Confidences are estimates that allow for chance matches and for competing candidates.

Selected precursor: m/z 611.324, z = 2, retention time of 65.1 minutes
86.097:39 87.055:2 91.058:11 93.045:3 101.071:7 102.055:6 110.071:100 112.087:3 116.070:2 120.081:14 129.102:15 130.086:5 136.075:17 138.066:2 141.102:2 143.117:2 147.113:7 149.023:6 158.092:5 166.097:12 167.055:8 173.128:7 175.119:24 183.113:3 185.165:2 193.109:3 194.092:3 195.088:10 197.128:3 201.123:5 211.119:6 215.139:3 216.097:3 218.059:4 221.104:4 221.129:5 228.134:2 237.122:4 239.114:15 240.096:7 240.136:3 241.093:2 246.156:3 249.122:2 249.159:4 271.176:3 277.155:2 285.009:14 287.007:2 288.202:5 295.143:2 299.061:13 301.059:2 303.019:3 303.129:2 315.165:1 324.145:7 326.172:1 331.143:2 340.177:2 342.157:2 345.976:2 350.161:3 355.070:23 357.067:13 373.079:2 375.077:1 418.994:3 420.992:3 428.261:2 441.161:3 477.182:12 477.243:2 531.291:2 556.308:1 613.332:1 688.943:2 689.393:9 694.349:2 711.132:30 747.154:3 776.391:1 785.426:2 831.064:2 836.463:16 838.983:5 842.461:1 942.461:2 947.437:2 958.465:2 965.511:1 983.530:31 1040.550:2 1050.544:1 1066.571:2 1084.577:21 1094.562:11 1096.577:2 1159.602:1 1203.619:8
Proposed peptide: HTFFSSQVLR [0.99]
PTMs: none | Formula: C56H84N16O15 | Calculated mass: 1220.6302 Da | Cleavages seen: 6 of 9 | Stretches of unproven order: S5-V8
Fragment assignments: y_1 = 175.12; y_2 = 288.20; y_6 = 689.39; y_7 = 836.46; y_8 = 983.53; y_9 = 1084.58; b_2 = 239.11; y_1-NH3 = 158.09; y_2-NH3 = 271.18; y_8-H2O = 965.51; y_9-H2O = 1066.57; b_2-H2O = 221.10; a_2 = 211.12; internal-SQ = 216.10; internal-TF-CO = 221.13; internal-QV = 228.13; internal-TF = 249.12; internal-FF = 295.14; internal-SSQ = 303.13; internal-SQV = 315.17; Imm-L/I = 86.10; Imm-Q = 101.07; Imm-H = 110.07; Imm-R-NH3 = 112.09; Imm-F = 120.08

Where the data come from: The analysed material came from Schistosoma mansoni. Experimental condition: material: male head; time: adult, 45 days after mouse infection; sex: male. The peptides come from proteins digested with trypsin.